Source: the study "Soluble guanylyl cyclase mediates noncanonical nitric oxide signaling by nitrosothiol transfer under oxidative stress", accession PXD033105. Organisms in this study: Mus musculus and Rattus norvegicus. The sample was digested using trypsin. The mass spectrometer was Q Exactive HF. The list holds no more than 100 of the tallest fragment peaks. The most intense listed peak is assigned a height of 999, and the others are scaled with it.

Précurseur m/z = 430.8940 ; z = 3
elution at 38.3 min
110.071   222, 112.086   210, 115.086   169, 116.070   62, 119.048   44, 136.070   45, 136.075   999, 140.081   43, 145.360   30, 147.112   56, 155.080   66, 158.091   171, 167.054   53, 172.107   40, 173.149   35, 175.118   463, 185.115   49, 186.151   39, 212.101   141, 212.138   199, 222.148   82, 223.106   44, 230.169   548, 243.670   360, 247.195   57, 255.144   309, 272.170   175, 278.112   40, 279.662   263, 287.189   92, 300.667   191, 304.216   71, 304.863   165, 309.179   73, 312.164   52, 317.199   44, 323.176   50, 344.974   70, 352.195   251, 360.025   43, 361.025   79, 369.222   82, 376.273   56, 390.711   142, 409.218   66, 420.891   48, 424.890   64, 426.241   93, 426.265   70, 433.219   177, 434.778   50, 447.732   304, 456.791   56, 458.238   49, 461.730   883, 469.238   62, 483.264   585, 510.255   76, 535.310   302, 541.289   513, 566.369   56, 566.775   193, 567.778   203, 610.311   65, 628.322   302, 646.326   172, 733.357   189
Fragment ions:
m/z 175.118: y1
m/z 272.170: y2
m/z 369.222: y3
m/z 185.115: y3^2
m/z 426.241: y4
m/z 483.264: y5
m/z 646.326: y6
m/z 733.357: y7
m/z 287.189: b1
m/z 222.148: b2^2
m/z 279.662: b3^2
m/z 323.176: b4^2
m/z 433.219: b6^2
m/z 461.730: b7^2
m/z 510.255: b8^2
m/z 158.091: y1-NH3
m/z 255.144: y2-NH3
m/z 352.195: y3-NH3
m/z 409.218: y4-NH3
m/z 426.265: b2-NH3
m/z 541.289: b3-NH3
m/z 628.322: b4-NH3
m/z 424.890: prec-H2O^3
m/z 155.080: GP internal
m/z 212.101: GGP internal
m/z 278.112: YGG internal
m/z 112.086: imm(R-NH3)
m/z 136.075: imm(Y)
m/z 230.169: whole tag
Possible sequences: {"(+229.16)-GRDSYGGPPR": 0.99}
Modified residues: a TMT 6/10/11-plex tag on the N-terminus; Chemical formula: C52[13C]4H88N17[15N]O17; Calculated mass: 1289.6679 Da; Share of listed intensity explained: 65%; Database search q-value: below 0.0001; Measured neutral mass: 1289.660 Da; Order not fixed by the main ion series: none